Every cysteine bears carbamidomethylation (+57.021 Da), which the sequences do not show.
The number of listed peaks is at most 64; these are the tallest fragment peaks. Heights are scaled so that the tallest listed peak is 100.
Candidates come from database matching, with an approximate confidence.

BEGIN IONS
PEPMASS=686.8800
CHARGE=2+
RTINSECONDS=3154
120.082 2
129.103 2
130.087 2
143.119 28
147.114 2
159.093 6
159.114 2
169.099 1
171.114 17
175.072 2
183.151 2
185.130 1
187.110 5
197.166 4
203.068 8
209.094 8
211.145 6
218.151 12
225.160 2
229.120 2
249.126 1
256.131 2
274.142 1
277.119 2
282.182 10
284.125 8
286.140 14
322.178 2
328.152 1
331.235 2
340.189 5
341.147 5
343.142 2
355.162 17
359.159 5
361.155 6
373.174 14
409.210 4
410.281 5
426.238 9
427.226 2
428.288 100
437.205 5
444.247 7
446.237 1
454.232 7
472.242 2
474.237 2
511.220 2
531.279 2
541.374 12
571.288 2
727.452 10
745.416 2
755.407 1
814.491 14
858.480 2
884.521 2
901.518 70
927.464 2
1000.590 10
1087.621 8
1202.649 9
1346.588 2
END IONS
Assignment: GLDSVSSWLPLAK (prob. 0.99)
Calculated mass: 1371.7398 Da | Precursor error: +4.1 ppm | Explained intensity: 84% | Backbone bonds with an ion: 11 of 12 | Protein match: Alpha- and gamma-adaptin-binding protein p34 (AAGAB, Q6PD74) | Protein positions: 91-103 | Organism: Homo sapiens | Precursor neutral mass: 1371.745 Da | Stretches of unproven order: G1-L2
Ions assigned:
m/z 129.103: y(1)-H2O+
m/z 130.087: y(1)-NH3+
m/z 143.119: a(2)+
m/z 147.114: y(1)+
m/z 159.093: immonium W
m/z 159.114: SV-CO internal
m/z 169.099: SV-H2O internal
m/z 171.114: b(2)+
m/z 175.072: SS internal
m/z 183.151: LP-CO internal
m/z 185.130: LA internal
m/z 187.110: SV internal
m/z 203.068: DS internal
m/z 211.145: LP internal
m/z 218.151: y(2)+
m/z 229.120: LD internal
m/z 256.131: SVS-H2O internal
m/z 274.142: SVS internal
m/z 282.182: PLA internal
m/z 286.140: b(3)+
m/z 331.235: y(3)+
m/z 343.142: SSW-H2O internal
m/z 355.162: b(4)-H2O+
m/z 361.155: SSW internal
m/z 373.174: b(4)+
m/z 410.281: y(4)-H2O+
m/z 428.288: y(4)+
m/z 444.247: a(5)+
m/z 454.232: b(5)-H2O+
m/z 472.242: b(5)+
m/z 474.237: SSWL internal
m/z 541.374: y(5)+
m/z 727.452: y(6)+
m/z 814.491: y(7)+
m/z 901.518: y(8)+
m/z 927.464: b(9)-H2O+
m/z 1000.590: y(9)+
m/z 1087.621: y(10)+
m/z 1202.649: y(11)+

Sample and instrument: The sample analysed here came from Homo sapiens. Which fragmentation method? HCD.